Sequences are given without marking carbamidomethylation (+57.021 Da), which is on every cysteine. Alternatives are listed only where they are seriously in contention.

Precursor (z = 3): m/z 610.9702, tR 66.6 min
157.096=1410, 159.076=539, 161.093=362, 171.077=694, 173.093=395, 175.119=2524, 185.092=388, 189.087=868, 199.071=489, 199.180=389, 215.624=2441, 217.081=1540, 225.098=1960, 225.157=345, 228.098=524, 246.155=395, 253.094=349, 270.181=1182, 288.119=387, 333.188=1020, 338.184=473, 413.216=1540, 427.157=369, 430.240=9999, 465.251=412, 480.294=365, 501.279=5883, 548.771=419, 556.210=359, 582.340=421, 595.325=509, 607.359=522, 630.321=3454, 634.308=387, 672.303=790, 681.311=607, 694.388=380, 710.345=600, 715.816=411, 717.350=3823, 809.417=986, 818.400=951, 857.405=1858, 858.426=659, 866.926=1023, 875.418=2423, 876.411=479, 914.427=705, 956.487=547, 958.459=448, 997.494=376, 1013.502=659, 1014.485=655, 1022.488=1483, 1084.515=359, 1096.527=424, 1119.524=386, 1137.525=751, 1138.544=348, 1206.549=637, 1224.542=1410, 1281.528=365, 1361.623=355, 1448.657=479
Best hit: VGLLSHSN[+0.9840]FGTSEAPSAR
Confidence in the match: secure
Elemental formula: C78H123N23O28; Mass error: -1.1 ppm; Source protein: Fused malic enzyme oxidoreductase phosphotransacetylase (maeB1, Q1LIV8); Protein's organism: Cupriavidus metallidurans; Neutral mass: 1829.889 Da; Residues the ladder does not order: V1-G2
Labelled peaks: 157.096 is b2, 159.076 is int. GT, 161.093 is int. TS-CO, 171.077 is int. TS-H2O, 175.119 is y1, 185.092 is int. PS, 189.087 is int. TS, 199.071 is int. SE-H2O, 215.624 is y4²⁺, 217.081 is int. SE, 225.098 is int. SH, 246.155 is y2, 270.181 is b3, 288.119 is int. SEA, 333.188 is y3, 338.184 is int. LSH, 413.216 is y4-NH3, 427.157 is int. SHSN[+0.9840], 430.240 is y4, 501.279 is y5, 548.771 is b11-H2O²⁺, 607.359 is b6, 630.321 is y6, 672.303 is y13-H2O²⁺, 681.311 is y13²⁺, 694.388 is b7, 715.816 is y14-H2O²⁺, 717.350 is y7, 809.417 is b8, 818.400 is y8, 857.405 is y9-H2O, 875.418 is y9, 956.487 is b9, 1013.502 is b10, 1022.488 is y10, 1096.527 is b11-H2O, 1119.524 is y11-H2O, 1137.525 is y11, 1206.549 is y12-H2O, 1224.542 is y12, 1361.623 is y13, 1448.657 is y14

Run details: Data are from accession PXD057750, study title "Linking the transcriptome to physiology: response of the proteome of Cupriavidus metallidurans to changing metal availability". The sample is from Cupriavidus metallidurans CH34. Recorded for this sample: medium: Tris-buffered mineral salt medium with sodium gluconate. The proteins were cleaved with trypsin. Run on Orbitrap Exploris 480, fragmented with HCD.